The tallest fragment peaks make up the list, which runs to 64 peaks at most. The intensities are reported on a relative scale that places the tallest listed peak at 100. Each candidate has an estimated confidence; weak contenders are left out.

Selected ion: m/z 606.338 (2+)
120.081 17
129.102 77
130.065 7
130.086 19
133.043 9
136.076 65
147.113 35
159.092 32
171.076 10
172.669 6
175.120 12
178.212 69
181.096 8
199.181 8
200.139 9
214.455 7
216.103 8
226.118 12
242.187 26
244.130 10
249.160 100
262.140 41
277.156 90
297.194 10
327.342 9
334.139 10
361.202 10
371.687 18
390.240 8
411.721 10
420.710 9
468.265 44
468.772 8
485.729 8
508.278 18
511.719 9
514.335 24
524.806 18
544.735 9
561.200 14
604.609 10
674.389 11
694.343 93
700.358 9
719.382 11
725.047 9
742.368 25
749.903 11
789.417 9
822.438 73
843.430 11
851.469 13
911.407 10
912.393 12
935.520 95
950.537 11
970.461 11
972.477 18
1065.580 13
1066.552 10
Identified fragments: 120.081 (imm F); 129.102 (y1-H2O); 130.086 (y1-NH3); 136.076 (imm Y); 147.113 (y1); 242.187 (LK internal); 244.130 (y2-H2O); 249.160 (a2); 262.140 (y2); 277.156 (b2); 334.139 (GEF internal); 390.240 (b3); 411.721 (y7 2+); 468.265 (y8 2+); 508.278 (y4); 524.806 (y9 2+); 694.343 (y6); 822.438 (y7); 851.469 (b7); 935.520 (y8); 950.537 (b8)
Candidate: YLLKGEFVDK
Conf.: almost certain, 99%
Close rivals: none found
PTMs: none
Molecular formula: C58H90N12O16
Cleavages seen: 8 of 9
Organism: Macaca mulatta
Residues the ladder does not order: G5-E6

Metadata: Derived from Macaca mulatta. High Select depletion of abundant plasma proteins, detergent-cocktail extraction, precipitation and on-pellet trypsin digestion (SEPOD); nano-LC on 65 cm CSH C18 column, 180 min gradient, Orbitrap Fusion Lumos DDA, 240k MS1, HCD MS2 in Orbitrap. Digestion of the proteins employed trypsin. Which instrument and fragmentation? Orbitrap Fusion Lumos and HCD.